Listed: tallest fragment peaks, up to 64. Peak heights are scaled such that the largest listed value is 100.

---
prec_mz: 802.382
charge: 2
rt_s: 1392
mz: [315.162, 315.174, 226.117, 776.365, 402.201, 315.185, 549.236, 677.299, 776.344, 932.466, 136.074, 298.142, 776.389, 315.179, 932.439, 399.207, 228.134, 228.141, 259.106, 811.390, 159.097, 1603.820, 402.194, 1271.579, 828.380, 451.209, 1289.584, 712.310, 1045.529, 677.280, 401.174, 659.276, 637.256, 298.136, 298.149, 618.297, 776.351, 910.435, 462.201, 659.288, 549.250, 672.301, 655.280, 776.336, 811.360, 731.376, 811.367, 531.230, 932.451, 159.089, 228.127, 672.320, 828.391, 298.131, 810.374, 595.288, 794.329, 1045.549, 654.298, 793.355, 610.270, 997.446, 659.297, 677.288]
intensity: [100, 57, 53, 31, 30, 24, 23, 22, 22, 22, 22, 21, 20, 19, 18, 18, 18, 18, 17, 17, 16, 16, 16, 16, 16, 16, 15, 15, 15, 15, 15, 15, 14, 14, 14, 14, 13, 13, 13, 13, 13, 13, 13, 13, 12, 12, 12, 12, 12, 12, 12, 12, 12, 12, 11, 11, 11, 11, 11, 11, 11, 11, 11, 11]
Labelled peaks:
- 315.162: y(3)
- 402.201: y(4)
- 549.236: y(5)
- 677.288: y(6)
- 776.365: y(7)
- 932.451: y(9)
- 1045.529: y(10)
- 259.106: b(3)
- 672.301: b(6)
- 828.391: b(8)
- 1289.584: b(12)
- 298.142: y(3)-NH3
- 531.230: y(5)-H2O
- 659.276: y(6)-H2O
- 654.298: b(6)-H2O
- 655.280: b(6)-NH3
- 712.310: b(7)-NH3
- 810.374: b(8)-H2O
- 811.367: b(8)-NH3
- 910.435: b(9)-NH3
- 1271.579: b(12)-H2O
- 793.355: precursor-H2O++
- 462.201: internal-VQM[Oxidation]S
- 159.089: imm. W
Candidate: GNSWNLGVVQM[Oxidation]SPQA
Assignment confidence: almost certain
Lower-ranked matches: none found
Modifications: oxidation on M11 | Molecular formula: C68H106N20O23S | Matched intensity: 40% | Bonds covered: 8 of 14 | From protein: Cation-independent mannose-6-phosphate receptor (IGF2R, P11717) | Measured neutral mass: 1602.749 Da

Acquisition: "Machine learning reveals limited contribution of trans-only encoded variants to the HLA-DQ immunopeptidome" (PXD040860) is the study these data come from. Sample from Homo sapiens. Experimental condition: run type: fraction series; strain: IHW09090; material: HLA-homozygous B lymphoblastoid cells; medium: RPMI with 15% fetal bovine serum and sodium pyruvate; extract: HLA-DQ-bound peptides (SPVL3 antibody affinity eluate); fraction: RP-HPLC fraction 23. Sample preparation did not include digestion with a protease. Acquired on TripleTOF 5600.